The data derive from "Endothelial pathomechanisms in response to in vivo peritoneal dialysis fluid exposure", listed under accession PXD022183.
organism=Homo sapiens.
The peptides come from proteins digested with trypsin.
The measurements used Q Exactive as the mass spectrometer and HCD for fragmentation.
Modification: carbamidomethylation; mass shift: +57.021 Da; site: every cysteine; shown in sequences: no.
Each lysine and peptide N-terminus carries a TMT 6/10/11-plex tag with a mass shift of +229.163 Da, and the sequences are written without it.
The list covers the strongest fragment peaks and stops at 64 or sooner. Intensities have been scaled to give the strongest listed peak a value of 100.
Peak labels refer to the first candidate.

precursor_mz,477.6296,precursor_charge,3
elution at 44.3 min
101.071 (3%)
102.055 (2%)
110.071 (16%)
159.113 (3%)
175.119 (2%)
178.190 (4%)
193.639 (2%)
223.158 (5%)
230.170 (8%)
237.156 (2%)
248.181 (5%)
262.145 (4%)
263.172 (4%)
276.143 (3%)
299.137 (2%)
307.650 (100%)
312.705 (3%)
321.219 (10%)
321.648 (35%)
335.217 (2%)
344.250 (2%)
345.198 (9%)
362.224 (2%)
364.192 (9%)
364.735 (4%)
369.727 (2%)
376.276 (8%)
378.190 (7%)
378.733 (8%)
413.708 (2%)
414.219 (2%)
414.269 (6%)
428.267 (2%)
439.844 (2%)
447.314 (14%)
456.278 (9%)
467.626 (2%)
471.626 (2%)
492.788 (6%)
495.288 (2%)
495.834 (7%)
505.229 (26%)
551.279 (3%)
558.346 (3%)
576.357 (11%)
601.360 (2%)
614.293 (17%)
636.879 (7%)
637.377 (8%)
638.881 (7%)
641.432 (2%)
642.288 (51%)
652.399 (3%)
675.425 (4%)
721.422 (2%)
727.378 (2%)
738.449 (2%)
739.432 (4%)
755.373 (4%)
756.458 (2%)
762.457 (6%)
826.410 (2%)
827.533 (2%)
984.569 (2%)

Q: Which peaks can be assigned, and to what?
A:
102.055,imm. E
193.639,b1(2+)
230.170,intact tag
237.156,b2(2+)
335.217,b4(2+)
369.727,b5-H2O(2+)
376.276,y1
378.733,b5(2+)
428.267,b6(2+)
447.314,y2
456.278,b2-NH3
471.626,precursor-H2O(3+)
492.788,b7(2+)
558.346,y3-H2O
576.357,y3
652.399,b4-NH3
675.425,y4
738.449,b5-H2O
739.432,b5-NH3
756.458,b5
762.457,y5
984.569,b7

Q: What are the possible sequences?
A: RSPVSVEAK (99%)

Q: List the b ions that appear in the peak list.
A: b1, b2, b4, b5, b6 and b7.

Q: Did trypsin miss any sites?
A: Yes, 1: after R1.